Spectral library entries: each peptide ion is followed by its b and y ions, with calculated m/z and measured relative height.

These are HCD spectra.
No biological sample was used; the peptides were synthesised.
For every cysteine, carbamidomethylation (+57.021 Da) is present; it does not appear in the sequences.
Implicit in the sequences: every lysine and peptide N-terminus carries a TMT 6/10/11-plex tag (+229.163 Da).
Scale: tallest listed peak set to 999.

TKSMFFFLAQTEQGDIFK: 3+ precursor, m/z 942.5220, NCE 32
376.276 308 y1
453.778 49 b4++
523.344 469 y2
527.312 160 b5++
600.846 506 b6++
636.428 271 y3
674.380 962 b7++
730.922 999 b8++
751.455 160 y4
766.441 691 b9++
808.477 506 y5
830.470 444 b10++
880.994 160 b11++
945.515 160 b12++
1009.545 99 b13++
1053.617 37 b5
1065.578 197 y7
1095.569 74 b15++
1152.111 49 b16++
1166.625 197 y8
1200.685 86 b6
1294.684 74 y9
1347.754 99 b7
1365.721 86 y10
1460.838 74 b8
1531.875 49 b9

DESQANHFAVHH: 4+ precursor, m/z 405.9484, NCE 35
156.077 999 y1
293.136 100 y2
305.658 20 y5++
345.197 719 b1
374.188 110 y6++
392.204 40 y3
431.209 40 y7++
463.241 100 y4
466.728 70 y8++
474.240 579 b2
506.238 10 b7++
561.272 140 b3
610.310 120 y5
689.330 10 b4
747.369 20 y6
760.367 10 b5

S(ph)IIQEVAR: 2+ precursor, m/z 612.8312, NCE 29
175.119 999 y1
246.156 330 y2
345.224 789 y3
397.169 959 b1
474.267 310 y4
602.326 759 y5
623.337 709 b3
715.410 509 y6
751.395 330 b4
828.494 849 y7
880.438 649 b5
979.506 250 b6
1050.543 200 b7

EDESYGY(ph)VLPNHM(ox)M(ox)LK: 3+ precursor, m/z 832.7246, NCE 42
359.213 260 b1
376.276 749 y1
460.748 70 y5++
474.240 779 b2
489.360 430 y2
566.296 30 y7++
603.282 460 b3
636.395 170 y3
690.314 500 b4
853.378 340 b5
910.399 999 b6
1153.429 639 b7
1252.497 300 b8
1365.581 160 b9

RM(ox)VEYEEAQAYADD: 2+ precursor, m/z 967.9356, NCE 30
134.045 20 y1
249.072 140 y2
320.109 90 y3
386.271 30 b1
483.172 90 y4
554.209 50 y5
591.787 130 b7++
627.305 120 b8++
632.375 10 b3
682.268 30 y6
691.335 749 b9++
726.853 999 b10++
753.305 20 y7
761.418 40 b4
808.385 420 b11++
843.903 230 b12++
901.417 390 b13++
924.481 30 b5
1053.524 30 b6
1182.566 60 b7
1253.603 60 b8
1381.662 50 b9
1452.699 70 b10
1615.762 20 b11

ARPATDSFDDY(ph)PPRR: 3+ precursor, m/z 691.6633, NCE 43
175.119 969 y1
229.158 70 b2++
263.166 509 y4++
301.207 100 b1
363.727 50 b5++
384.681 130 y5++
421.240 999 b6++
428.273 120 y3
457.308 90 b2
464.756 120 b7++
525.326 180 y4
538.290 60 b8++
595.804 300 b9++
653.317 859 b10++
768.355 180 y5
774.832 150 b11++
823.358 60 b12++
841.473 160 b6
883.382 60 y6
998.409 80 y7
1190.600 90 b9
1305.627 120 b10

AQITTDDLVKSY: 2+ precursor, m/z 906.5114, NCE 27
301.207 240 b1
429.266 340 b2
542.350 360 b3
626.371 330 y3
643.398 170 b4
725.440 120 y4
744.445 70 b5
756.411 10 y11++
772.458 999 b10++
815.974 579 b11++
838.524 440 y5
859.472 390 b6
953.551 340 y6
974.499 420 b7
1068.578 80 y7
1087.583 100 b8
1169.625 120 y8
1186.652 170 b9
1270.673 300 y9
1383.757 120 y10
1511.815 100 y11

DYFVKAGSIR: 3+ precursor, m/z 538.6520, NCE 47
175.119 999 y1
288.203 90 y2
345.197 779 b1
375.235 50 y3
430.779 30 y6++
432.257 120 y4
503.294 230 y5
508.260 559 b2
553.848 70 y8++
556.331 390 b5++
591.850 140 b6++
620.361 200 b7++
635.379 180 y9++
655.329 639 b3
663.877 70 b8++
720.419 30 b9++
754.397 240 b4
860.552 60 y6
1111.655 50 b5

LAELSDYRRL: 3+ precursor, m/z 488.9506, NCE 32
304.187 999 y4++
343.254 65 b1
361.701 33 y5++
405.217 65 y6++
414.291 115 b2
461.759 131 y7++
543.334 410 b3
561.799 33 y9++
589.324 16 b8++
607.367 16 y4
656.418 115 b4
743.450 33 b5
858.477 606 b6